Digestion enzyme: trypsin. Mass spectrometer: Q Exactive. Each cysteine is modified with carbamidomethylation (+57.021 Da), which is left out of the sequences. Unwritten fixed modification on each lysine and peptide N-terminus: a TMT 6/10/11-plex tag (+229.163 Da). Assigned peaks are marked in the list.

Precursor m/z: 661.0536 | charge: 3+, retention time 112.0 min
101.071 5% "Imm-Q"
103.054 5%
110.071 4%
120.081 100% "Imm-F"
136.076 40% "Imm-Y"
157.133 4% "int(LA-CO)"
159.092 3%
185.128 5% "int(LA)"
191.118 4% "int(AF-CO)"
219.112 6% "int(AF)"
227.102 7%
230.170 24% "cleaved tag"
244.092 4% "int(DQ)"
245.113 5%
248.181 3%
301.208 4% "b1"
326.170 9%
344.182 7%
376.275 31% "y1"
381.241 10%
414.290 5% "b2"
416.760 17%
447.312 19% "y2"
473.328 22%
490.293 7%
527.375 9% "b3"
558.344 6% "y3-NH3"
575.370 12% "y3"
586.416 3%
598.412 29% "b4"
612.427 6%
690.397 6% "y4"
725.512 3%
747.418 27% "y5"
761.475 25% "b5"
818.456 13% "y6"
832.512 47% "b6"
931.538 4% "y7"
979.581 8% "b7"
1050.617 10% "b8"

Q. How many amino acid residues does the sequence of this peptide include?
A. 15 residues.

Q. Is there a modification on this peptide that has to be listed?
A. None to report.

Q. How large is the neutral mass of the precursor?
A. 1980.139 Da, i.e. (m/z − 1.00728) × 3.

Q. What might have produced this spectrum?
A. ALLAYAFALAGDQAK
P(correct): 0.99

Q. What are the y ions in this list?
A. y1, y2, y3, y4, y5, y6 and y7.